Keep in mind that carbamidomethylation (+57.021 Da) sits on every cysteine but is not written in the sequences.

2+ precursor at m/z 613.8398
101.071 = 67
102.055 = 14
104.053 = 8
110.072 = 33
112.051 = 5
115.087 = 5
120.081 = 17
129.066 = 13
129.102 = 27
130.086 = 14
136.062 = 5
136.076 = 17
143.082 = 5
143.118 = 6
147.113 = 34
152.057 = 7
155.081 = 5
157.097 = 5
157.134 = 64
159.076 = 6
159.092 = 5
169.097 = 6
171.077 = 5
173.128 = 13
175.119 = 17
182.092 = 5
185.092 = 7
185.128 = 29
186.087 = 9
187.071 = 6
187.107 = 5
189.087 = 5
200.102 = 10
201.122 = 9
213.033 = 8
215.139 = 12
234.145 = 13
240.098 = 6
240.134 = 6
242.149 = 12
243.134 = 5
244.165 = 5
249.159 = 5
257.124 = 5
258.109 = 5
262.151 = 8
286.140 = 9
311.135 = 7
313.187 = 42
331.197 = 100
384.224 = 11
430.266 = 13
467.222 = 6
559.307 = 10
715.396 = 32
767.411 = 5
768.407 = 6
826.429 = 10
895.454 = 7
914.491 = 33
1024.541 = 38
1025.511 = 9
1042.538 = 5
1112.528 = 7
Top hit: ALQAQGVEVPSK (0.99)
PTMs: none | Calculated mass: 1225.6667 Da | Mass error: -1.3 ppm | Cleavages seen: 9 of 11 | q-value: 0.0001 | Source protein: Eukaryotic translation initiation factor 5B (eif5b, A0A8M1QHW9) | Neutral mass: 1225.665 Da
Interpreted peaks: 147.113 -> y1; 234.145 -> y2; 331.197 -> y3; 430.266 -> y4; 559.307 -> y5; 715.396 -> y7; 914.491 -> y9; 185.128 -> b2; 313.187 -> b3; 384.224 -> b4; 129.102 -> y1-18; 130.086 -> y1-17; 826.429 -> y8-17; 1024.541 -> y10-18; 157.134 -> a2; 157.097 -> int(GV); 185.092 -> int(PS); 186.087 -> int(QG); 200.102 -> int(QA); 242.149 -> int(LQ); 257.124 -> int(AQG); 286.140 -> int(GVE); 101.071 -> immonium Q; 102.055 -> immonium E

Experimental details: Taxonomy: Danio rerio. Recorded for this sample: material: larval heads. Cleaved with trypsin. Instrument: Q Exactive. These are deconvoluted peaks, so an ion of higher charge, the precursor included, can appear at its 1+ m/z.